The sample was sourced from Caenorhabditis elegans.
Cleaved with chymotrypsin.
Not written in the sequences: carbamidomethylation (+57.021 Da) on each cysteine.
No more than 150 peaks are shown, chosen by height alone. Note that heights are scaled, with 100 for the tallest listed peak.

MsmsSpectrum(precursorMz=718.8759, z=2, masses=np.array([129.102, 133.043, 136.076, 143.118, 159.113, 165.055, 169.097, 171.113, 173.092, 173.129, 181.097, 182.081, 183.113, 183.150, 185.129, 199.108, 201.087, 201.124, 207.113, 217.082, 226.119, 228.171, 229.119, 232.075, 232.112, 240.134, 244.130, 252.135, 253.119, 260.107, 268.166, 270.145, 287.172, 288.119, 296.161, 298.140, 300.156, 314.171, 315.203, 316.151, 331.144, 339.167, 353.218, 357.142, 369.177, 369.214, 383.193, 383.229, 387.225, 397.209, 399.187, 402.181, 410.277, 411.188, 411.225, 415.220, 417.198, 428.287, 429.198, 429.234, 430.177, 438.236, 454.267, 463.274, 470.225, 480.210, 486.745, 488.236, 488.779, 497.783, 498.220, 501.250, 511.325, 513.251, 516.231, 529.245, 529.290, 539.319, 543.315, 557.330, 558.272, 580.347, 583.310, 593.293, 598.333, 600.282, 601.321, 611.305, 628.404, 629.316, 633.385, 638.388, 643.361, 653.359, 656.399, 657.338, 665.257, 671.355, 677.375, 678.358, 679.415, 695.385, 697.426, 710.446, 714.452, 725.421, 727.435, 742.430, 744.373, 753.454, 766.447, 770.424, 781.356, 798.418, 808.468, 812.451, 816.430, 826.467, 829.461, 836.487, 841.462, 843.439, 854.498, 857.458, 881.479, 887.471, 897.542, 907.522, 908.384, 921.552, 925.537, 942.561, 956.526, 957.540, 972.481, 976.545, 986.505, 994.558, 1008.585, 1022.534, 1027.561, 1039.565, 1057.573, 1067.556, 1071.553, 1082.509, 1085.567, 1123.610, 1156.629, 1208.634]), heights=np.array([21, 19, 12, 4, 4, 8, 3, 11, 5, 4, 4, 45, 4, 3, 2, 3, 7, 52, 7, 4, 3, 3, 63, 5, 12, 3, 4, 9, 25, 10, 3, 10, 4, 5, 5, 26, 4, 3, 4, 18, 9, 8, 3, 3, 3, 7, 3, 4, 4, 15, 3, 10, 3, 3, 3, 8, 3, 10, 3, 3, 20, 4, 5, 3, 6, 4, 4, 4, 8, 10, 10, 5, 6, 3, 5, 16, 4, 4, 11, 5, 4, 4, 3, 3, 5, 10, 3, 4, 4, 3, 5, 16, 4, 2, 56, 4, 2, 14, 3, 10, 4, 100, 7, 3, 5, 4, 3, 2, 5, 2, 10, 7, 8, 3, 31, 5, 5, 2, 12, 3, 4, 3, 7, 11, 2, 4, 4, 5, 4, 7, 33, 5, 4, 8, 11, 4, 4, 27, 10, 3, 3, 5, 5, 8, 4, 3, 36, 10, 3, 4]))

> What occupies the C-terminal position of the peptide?
It is tyrosine (Y).

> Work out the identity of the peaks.
y1 182.081 | y2 253.119 | y7 781.356 | y9 1022.534 | y11 1208.634 | b2 229.119 | b3 316.151 | b4 415.220 | b5 543.315 | b6 656.399 | b7 753.454 | b8 854.498 | b9 925.537 | b9++ 463.274 | b10 1085.567 | b3-H2O 298.140 | b4-H2O 397.209 | b6-H2O 638.388 | b8-H2O 836.487 | b9-H2O 907.522 | b9-H2O++ 454.267 | b10-H2O 1067.556 | a2 201.124 | a4 387.225 | a6 628.404 | a9 897.542 | a10 1057.573 | internal PTA-H2O 252.135 | internal PTA 270.145 | internal SVK 315.203 | internal ACV 331.144 | internal IPTA 383.229 | internal ACVA 402.181 | internal SVKI 428.287 | internal PTAC 430.177 | internal PTACV 529.245 | internal PTACVA 600.282 | imm(C(cam)) 133.043 | imm(Y) 136.076

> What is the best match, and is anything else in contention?
VESVKIPTACVAY 0.99

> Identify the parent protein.
Vitellogenin-3 (vit-3, Q9N4J2), residues 1591 to 1603 (not unique: other genes encoding it, 2).

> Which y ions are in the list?
y1, y2, y7, y9 and y11.

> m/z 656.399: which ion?
Ion: b6. m/z: 656.399. Corresponds to the first 6 residues (VESVKI), charge 1+.